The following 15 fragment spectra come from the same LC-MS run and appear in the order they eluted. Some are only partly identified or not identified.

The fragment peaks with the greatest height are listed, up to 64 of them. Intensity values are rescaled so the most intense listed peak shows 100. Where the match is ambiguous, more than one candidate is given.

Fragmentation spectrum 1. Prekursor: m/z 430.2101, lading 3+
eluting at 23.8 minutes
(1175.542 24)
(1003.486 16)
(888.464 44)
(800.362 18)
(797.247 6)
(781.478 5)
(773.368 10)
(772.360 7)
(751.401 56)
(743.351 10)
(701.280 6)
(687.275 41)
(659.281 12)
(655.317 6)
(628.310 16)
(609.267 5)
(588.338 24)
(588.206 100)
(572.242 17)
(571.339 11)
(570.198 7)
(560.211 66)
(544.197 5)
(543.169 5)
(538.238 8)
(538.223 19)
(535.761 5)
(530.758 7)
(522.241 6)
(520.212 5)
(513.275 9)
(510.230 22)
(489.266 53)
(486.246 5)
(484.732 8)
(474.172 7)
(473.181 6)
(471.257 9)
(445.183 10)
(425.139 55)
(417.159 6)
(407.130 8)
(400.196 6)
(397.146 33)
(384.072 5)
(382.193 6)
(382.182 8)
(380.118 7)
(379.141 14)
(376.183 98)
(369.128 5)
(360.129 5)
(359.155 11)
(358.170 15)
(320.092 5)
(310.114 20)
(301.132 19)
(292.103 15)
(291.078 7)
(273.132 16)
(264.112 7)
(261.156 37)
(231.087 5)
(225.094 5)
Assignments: {"489.27": "y4", "1003.49": "y9", "628.31": "b5", "743.35": "b6", "800.36": "b7", "400.20": "y7-H2O 2+"}
Assignment: WVEGRDGAGWR (strong)
Elemental formula: C57H81N19O16 | Monoisotopic mass: 1287.6109 Da

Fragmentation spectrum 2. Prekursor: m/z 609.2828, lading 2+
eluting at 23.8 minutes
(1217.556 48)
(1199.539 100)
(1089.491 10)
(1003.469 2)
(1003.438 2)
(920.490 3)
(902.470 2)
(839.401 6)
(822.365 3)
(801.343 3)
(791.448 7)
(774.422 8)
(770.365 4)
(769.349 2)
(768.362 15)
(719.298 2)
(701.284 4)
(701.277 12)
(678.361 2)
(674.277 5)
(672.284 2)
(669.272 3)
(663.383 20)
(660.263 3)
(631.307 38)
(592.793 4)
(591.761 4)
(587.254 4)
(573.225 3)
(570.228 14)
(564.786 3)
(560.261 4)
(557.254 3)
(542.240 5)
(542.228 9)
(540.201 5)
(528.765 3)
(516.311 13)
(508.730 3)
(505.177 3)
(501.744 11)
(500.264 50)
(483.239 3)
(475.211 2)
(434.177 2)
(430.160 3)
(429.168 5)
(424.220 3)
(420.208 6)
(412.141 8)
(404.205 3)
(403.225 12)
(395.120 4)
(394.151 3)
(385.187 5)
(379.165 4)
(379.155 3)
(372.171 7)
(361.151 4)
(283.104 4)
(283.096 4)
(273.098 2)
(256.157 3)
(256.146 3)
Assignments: {"500.26": "y4", "631.31": "y5", "768.36": "y6", "839.40": "y7", "420.21": "y7 2+", "501.74": "y8 2+", "1089.49": "y9", "379.17": "b3", "587.25": "b5", "483.24": "y4-NH3", "822.37": "y7-NH3", "361.15": "b3-H2O", "570.23": "b5-NH3", "701.28": "b6-NH3", "1217.56": "prec"}
Assignment: QSYAHMPMPR (very strong)
Elemental formula: C52H80N16O14S2 | Monoisotopic mass: 1216.5481 Da

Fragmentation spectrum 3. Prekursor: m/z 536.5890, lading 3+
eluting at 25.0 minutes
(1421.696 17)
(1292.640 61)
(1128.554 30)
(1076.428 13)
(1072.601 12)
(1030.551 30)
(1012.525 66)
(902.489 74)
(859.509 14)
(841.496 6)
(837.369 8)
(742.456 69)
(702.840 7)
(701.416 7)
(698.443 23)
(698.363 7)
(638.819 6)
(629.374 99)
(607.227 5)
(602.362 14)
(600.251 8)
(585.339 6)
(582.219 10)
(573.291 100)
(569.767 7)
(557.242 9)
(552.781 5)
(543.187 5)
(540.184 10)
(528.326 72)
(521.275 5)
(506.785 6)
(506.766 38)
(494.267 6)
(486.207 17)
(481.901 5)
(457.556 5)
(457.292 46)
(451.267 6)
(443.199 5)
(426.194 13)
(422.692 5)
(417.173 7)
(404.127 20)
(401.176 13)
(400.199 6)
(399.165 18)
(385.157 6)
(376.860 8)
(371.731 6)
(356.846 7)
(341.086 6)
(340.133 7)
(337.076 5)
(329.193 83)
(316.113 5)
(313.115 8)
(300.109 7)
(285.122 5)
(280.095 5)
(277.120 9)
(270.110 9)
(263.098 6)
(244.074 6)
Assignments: {"329.19": "y3", "457.29": "y4", "528.33": "y5", "629.37": "y6", "742.46": "y7", "371.73": "y7 2+", "902.49": "y8", "1030.55": "y9", "573.29": "y10 2+", "1292.64": "y11", "1421.70": "y12", "316.11": "b3", "1012.53": "y9-H2O", "506.77": "y9-H2O 2+", "1128.55": "y10-NH3", "702.84": "y12-NH3 2+", "277.12": "int EF", "404.13": "int DQC[Carbamidomethyl]"}
Assignment: EGEFDQC[Carbamidomethyl]LTAKPGR (very strong)
Elemental formula: C67H106N20O24S | Monoisotopic mass: 1606.7410 Da

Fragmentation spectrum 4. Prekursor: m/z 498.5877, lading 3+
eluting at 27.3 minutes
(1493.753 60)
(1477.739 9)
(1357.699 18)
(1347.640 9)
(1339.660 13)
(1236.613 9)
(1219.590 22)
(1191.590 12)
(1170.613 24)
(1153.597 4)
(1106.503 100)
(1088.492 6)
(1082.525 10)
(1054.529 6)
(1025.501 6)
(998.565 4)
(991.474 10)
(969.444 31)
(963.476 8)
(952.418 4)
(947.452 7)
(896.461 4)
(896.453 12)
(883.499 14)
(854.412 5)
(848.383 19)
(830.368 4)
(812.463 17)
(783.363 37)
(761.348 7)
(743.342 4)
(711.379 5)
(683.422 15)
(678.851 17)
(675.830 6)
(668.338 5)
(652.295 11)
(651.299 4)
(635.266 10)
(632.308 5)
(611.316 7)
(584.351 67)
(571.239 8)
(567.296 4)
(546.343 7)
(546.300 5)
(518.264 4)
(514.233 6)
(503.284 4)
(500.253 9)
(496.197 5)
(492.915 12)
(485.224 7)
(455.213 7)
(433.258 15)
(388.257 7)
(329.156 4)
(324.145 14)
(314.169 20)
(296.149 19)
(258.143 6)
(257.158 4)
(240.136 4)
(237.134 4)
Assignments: {"388.26": "y3", "503.28": "y4", "998.57": "y8", "1170.61": "y10", "678.85": "y11 2+", "324.15": "b2", "496.20": "b4", "652.30": "b5", "991.47": "b8", "1106.50": "b9", "1219.59": "b10", "1347.64": "b11", "258.14": "y2-NH3", "1153.60": "y10-NH3", "1339.66": "y11-NH3", "635.27": "b5-NH3", "1088.49": "b9-H2O", "296.15": "a2", "963.48": "a8", "1191.59": "a10", "492.92": "prec-NH3 3+", "1493.75": "prec", "329.16": "int GDR", "455.21": "int PLED"}
Assignment: HWGDRPLEDLQK (very strong)
Elemental formula: C66H100N20O20 | Monoisotopic mass: 1492.7423 Da
Probably mixed in: IAEVPQAIR (2+, m/z 498.79): b3 314.17, y5 584.35, y6 683.42, y7 812.46, y8 883.50

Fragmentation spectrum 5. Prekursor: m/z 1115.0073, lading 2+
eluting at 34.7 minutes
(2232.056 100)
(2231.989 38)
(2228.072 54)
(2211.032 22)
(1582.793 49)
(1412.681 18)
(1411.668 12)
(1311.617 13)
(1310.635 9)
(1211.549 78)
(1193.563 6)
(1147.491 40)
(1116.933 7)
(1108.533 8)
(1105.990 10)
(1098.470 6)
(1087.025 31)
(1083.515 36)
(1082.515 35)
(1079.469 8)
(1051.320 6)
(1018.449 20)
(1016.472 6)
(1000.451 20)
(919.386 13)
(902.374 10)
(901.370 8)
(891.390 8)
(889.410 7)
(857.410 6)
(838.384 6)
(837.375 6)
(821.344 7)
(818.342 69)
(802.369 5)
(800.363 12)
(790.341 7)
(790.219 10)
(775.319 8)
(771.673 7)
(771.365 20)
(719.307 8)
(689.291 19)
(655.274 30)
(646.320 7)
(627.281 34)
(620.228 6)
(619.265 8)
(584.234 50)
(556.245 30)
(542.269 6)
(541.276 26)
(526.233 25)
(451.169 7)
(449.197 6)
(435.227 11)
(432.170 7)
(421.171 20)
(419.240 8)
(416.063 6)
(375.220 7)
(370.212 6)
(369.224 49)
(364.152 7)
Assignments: {"369.22": "y3", "541.28": "y5", "771.37": "y7", "1082.52": "y10", "1211.55": "y11", "1310.64": "y12", "1411.67": "y13", "1079.47": "y19 2+", "421.17": "b4", "584.23": "b5", "655.27": "b6", "818.34": "b7", "919.39": "b8", "1018.45": "b9", "1147.49": "b10", "1193.56": "y11-H2O", "901.37": "b8-H2O", "1000.45": "b9-H2O", "627.28": "a6", "790.34": "a7", "891.39": "a8", "1105.99": "prec-H2O 2+", "1083.52": "y10 iso1", "1412.68": "y13 iso1"}
Assignment: AEGYYAYTVEPDVTEGDPPR (very strong)
Elemental formula: C99H141N23O36 | Monoisotopic mass: 2227.9910 Da

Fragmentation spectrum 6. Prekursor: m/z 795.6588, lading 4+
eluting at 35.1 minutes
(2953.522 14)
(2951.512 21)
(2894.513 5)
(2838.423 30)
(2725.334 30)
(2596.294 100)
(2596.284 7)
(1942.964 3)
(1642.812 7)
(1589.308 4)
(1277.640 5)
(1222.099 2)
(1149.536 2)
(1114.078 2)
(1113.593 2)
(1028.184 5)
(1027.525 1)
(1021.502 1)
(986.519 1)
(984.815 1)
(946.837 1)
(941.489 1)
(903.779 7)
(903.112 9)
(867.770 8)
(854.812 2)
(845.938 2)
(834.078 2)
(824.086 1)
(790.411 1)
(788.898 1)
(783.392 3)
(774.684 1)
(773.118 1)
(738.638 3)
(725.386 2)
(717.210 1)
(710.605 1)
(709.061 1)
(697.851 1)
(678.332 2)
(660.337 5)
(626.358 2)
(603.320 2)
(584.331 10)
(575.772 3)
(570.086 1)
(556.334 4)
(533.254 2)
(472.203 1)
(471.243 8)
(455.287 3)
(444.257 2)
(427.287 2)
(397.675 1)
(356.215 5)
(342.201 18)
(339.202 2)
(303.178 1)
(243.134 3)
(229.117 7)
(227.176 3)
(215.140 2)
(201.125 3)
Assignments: {"533.25": "y4", "1149.54": "y9", "1277.64": "y10", "1642.81": "y13", "1942.96": "y16", "1113.59": "y19 2+", "2596.28": "y23", "2725.33": "y24", "2838.42": "y25", "2951.51": "y26", "1027.53": "y27 3+", "229.12": "b2", "342.20": "b3", "455.29": "b4", "584.33": "b5", "201.13": "a2", "556.33": "a5"}
Assignment: VEILEPGDTGLIKGDHLDKPEFDKEQEK (strong)
Elemental formula: C140H223N35O49 | Monoisotopic mass: 3178.6034 Da

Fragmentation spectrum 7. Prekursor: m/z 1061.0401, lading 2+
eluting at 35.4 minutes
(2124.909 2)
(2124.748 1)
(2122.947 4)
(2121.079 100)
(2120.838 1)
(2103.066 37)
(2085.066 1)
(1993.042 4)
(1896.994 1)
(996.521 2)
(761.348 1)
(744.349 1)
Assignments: {"996.52": "y18 2+", "761.35": "b7", "2121.08": "prec"}
Assignment: EPPVNHSPYFAPVAEPTIR (weak)

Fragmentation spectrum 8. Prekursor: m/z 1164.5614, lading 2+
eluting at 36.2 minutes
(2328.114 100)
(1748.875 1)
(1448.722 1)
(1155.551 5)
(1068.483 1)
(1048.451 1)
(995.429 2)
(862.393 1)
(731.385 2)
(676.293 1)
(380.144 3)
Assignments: {"731.39": "y6", "1448.72": "y13", "1748.88": "y16", "380.14": "b3", "995.43": "b9", "676.29": "b6-H2O", "862.39": "b8-H2O", "1048.45": "b10-H2O", "1155.55": "prec-H2O 2+", "2328.11": "prec"}
Assignment: TYDVTNSVDAPYASINYHIGK (strong)
Elemental formula: C104H154N26O35 | Monoisotopic mass: 2327.1070 Da

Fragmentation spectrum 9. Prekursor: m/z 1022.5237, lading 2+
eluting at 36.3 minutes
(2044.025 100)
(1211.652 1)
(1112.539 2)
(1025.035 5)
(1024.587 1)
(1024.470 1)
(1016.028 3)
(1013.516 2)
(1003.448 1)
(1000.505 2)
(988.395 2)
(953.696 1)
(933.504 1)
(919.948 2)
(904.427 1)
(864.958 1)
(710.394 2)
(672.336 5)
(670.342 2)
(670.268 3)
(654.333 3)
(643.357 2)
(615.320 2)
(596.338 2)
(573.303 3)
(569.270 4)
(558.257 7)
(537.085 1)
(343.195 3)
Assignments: {"615.32": "y6", "672.34": "y7", "1211.65": "y12", "670.34": "b7", "904.43": "b9", "1112.54": "b11", "654.33": "y7-H2O", "1013.52": "prec-H2O 2+", "2044.03": "prec"}
Assignment: TPTAGELYAAHFLGPQGSAR (strong)
Elemental formula: C91H138N26O28 | Monoisotopic mass: 2043.0174 Da

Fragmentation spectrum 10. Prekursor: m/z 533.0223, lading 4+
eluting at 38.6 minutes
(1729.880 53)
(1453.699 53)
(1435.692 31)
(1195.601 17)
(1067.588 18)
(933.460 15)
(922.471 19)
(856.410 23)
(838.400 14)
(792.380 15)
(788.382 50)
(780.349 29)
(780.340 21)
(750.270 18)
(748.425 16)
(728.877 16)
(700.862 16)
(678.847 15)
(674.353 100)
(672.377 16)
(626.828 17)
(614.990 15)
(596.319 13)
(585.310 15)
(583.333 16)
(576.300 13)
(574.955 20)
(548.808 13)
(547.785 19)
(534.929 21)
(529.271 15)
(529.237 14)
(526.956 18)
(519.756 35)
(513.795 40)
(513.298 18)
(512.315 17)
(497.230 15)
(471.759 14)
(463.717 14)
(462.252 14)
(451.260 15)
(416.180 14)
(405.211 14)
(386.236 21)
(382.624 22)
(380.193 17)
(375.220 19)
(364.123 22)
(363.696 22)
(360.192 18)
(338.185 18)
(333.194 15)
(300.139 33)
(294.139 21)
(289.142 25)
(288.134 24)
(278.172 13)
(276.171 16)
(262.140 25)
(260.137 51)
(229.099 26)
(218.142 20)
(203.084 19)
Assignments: {"262.14": "y2", "375.22": "y3", "674.35": "y6", "463.72": "y8 2+", "1453.70": "y13", "288.13": "b2", "1435.69": "y13-H2O", "856.41": "y15-NH3 2+", "260.14": "a2", "300.14": "int PMA", "333.19": "int FKG", "380.19": "int LEH"}
Assignment: TWIFKGEVLEHDPMALDK (strong)
Elemental formula: C98H149N23O28S | Monoisotopic mass: 2128.0663 Da

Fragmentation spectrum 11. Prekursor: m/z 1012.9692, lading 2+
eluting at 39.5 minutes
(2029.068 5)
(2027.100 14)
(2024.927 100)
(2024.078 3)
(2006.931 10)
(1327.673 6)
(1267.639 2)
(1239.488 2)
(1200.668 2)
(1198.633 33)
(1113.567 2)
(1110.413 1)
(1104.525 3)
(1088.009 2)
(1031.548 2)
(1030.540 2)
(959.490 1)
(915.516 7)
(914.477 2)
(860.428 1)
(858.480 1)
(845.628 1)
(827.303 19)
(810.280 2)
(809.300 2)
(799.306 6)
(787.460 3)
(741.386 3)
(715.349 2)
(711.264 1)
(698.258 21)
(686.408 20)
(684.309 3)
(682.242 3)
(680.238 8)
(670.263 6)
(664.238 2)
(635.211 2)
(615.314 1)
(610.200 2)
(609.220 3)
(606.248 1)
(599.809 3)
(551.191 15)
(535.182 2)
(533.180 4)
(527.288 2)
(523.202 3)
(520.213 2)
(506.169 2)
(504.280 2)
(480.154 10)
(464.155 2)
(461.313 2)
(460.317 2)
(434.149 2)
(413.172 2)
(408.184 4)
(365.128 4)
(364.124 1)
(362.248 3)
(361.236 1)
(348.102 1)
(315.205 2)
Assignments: {"460.32": "y4", "686.41": "y6", "787.46": "y7", "915.52": "y9", "1030.54": "y10", "1198.63": "y12", "1327.67": "y13", "365.13": "b3", "480.15": "b4", "551.19": "b5", "698.26": "b6", "827.30": "b7", "1110.41": "b10", "533.18": "b5-H2O", "809.30": "b7-H2O", "670.26": "a6", "799.31": "a7", "2024.93": "prec"}
Assignment: C[Carbamidomethyl]GFDAFEPADGATPEVLTK (very strong)
Elemental formula: C89H133N21O31S | Monoisotopic mass: 2023.9197 Da

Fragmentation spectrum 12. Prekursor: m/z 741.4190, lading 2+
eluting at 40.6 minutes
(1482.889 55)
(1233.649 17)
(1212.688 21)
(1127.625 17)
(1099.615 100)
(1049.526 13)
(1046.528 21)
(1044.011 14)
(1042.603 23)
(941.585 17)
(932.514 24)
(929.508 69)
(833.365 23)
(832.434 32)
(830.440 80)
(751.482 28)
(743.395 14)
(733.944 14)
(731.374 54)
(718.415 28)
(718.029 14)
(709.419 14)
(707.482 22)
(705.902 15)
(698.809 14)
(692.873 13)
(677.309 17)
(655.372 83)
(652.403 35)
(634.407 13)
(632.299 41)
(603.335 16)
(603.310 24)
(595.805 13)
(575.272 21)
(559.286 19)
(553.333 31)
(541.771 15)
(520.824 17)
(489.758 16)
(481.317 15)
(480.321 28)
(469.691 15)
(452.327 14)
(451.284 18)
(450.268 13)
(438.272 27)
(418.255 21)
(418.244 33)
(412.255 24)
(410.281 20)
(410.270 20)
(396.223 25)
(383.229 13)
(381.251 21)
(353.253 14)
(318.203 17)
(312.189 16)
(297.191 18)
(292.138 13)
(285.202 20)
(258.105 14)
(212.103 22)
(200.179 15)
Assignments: {"575.27": "y5", "632.30": "y6", "731.37": "y7", "830.44": "y8", "929.51": "y9", "1042.60": "y10", "1099.62": "y11", "1212.69": "y12", "655.37": "y13 2+", "705.90": "y14 2+", "383.23": "b4", "553.33": "b6", "652.40": "b7", "751.48": "b8", "381.25": "int PIGL", "480.32": "int PIGLV"}
Assignment: ATPIGLVVVGDGIDR (very strong)
Elemental formula: C65H112N18O21 | Monoisotopic mass: 1480.8249 Da

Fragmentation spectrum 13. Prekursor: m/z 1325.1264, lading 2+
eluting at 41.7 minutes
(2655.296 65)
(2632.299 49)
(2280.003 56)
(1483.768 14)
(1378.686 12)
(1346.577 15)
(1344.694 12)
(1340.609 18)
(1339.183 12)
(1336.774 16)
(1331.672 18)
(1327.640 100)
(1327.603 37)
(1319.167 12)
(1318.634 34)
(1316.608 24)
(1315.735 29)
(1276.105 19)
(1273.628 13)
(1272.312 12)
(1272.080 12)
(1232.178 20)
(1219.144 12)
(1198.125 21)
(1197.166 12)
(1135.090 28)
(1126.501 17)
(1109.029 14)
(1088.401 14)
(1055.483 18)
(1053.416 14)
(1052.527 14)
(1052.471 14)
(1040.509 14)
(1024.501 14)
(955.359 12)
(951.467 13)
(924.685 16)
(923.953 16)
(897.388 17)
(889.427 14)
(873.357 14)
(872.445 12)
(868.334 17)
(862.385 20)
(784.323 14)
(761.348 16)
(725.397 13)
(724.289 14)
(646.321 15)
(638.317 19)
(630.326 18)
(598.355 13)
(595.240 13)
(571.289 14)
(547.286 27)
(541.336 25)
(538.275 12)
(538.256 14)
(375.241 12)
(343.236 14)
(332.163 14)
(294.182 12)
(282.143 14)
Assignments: {"294.18": "y2", "638.32": "y6", "951.47": "y9", "1052.53": "y10", "541.34": "b6", "598.36": "b7", "889.43": "b9", "1316.61": "prec-NH3 2+"}
Assignment: VSAIGLGC[Carbamidomethyl]MGM[Oxidation]GQVYGTALETGDAFK (moderate); alternatively VSAIGLGC[Carbamidomethyl]M[Oxidation]GMGQVYGTALETGDAFK (very weak)
Too few site-determining ions to place the modification firmly.

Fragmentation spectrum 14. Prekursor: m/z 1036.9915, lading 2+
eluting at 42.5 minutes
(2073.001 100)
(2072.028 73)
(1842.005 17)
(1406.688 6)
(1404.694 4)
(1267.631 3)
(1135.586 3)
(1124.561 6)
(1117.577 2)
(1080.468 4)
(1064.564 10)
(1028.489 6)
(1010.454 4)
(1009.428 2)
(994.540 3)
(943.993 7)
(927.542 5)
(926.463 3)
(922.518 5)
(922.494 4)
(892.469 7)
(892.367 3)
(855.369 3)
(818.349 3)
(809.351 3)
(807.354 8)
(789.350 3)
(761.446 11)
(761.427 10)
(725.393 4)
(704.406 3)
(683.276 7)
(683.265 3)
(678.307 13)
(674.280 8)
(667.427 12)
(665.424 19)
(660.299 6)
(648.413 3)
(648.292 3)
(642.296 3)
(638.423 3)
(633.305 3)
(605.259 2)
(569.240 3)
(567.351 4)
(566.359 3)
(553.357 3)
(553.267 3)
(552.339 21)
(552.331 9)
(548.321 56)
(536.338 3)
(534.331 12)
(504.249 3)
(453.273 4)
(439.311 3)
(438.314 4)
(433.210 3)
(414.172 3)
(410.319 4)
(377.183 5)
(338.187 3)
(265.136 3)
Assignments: {"338.19": "y2", "548.32": "y4", "704.41": "y6", "761.43": "y7", "892.47": "y8", "1064.56": "y10", "1135.59": "y11", "678.31": "b7", "807.35": "b8", "1009.43": "b10", "1080.47": "b11", "1117.58": "y11-H2O", "660.30": "b7-H2O", "789.35": "b8-H2O", "1028.49": "prec-NH3 2+"}
Assignment: AEGFSSVEMAATMGGVPLYR (very strong)
Elemental formula: C90H141N23O29S2 | Monoisotopic mass: 2071.9707 Da

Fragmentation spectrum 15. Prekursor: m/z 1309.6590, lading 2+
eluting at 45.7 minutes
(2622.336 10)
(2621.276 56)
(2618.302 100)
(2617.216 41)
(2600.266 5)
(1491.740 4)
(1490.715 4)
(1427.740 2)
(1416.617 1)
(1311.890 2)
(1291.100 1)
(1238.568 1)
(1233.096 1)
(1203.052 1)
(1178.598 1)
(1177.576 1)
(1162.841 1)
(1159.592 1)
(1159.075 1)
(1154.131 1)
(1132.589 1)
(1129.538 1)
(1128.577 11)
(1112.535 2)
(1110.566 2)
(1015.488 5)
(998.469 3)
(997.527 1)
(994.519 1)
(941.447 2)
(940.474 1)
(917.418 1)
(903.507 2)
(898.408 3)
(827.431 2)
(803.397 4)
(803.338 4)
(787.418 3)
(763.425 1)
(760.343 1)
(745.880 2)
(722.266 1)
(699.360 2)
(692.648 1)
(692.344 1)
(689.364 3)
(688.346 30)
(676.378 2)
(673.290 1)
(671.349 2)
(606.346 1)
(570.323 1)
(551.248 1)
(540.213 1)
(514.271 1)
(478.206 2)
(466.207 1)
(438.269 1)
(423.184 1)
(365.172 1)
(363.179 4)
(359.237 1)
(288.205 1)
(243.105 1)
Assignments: {"363.18": "y3", "478.21": "y4", "688.35": "y6", "787.42": "y7", "1178.60": "y10", "1490.72": "y14", "745.88": "y14 2+", "570.32": "b5", "699.36": "b6", "827.43": "b7", "1015.49": "b9", "1128.58": "b10", "997.53": "y9-H2O", "940.47": "b8-H2O", "941.45": "b8-NH3", "998.47": "b9-NH3", "1110.57": "b10-H2O", "2618.30": "prec"}
Assignment: QIQSLEQMGIPAGSYDLVPLDGMR (strong)
Elemental formula: C113H184N30O37S2 | Monoisotopic mass: 2617.2880 Da

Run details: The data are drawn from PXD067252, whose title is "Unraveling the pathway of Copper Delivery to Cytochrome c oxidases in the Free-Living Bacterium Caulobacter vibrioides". Biological source: Caulobacter vibrioides NA1000. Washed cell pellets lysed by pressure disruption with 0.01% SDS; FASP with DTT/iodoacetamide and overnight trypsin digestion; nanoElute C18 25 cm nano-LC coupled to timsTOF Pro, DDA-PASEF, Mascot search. Digested with trypsin. MS/MS acquired on timsTOF Pro.